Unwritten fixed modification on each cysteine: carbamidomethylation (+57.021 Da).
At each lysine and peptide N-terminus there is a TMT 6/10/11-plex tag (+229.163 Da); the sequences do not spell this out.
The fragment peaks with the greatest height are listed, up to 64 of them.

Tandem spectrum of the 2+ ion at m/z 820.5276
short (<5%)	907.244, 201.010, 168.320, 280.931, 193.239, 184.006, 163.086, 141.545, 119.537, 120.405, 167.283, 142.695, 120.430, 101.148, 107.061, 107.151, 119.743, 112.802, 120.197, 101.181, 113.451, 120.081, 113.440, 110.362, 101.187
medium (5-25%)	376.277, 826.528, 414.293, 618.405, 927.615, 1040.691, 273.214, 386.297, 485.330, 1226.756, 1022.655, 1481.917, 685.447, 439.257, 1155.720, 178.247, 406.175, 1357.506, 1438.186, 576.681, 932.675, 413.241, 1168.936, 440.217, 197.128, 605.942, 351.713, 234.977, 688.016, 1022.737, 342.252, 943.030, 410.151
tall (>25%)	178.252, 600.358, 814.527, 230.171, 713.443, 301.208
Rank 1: AIADILPVLEK 0.99
Mods: only the fixed ones
Elemental formula: C71[13C]8H136N14[15N]2O20
Matched intensity: 60%
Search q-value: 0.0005
Protein match: Chaperonin GroEL (groEL, B8FNT7)
Taxon: Desulfitobacterium hafniense
Specificity: one end was not made by the enzyme
Residues whose order the peaks leave open: P7-V8, L9-E10
Fragment annotation:
600.36  b4
814.53  y5
230.17  whole tag
713.44  b5
301.21  b1
376.28  y1
826.53  b6
414.29  b2
618.41  y3
927.62  y6
1040.69  y7
273.21  a1
386.30  a2
485.33  b3
1226.76  y9
1022.66  b8
685.45  a5
439.26  internal-DILP
1155.72  y8
413.24  internal-IADI
197.13  internal-PV

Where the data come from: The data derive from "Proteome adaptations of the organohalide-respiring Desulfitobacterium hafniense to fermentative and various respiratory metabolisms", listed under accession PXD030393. Taxon: Desulfitobacterium hafniense DCB-2. Recorded for this sample: strain: DCB-2; material: cells; extract: OFF-Gel peptide fraction; fraction: 02. Proteins were proteolysed with trypsin. Mass spectrometer Orbitrap Fusion Lumos, fragmentation HCD.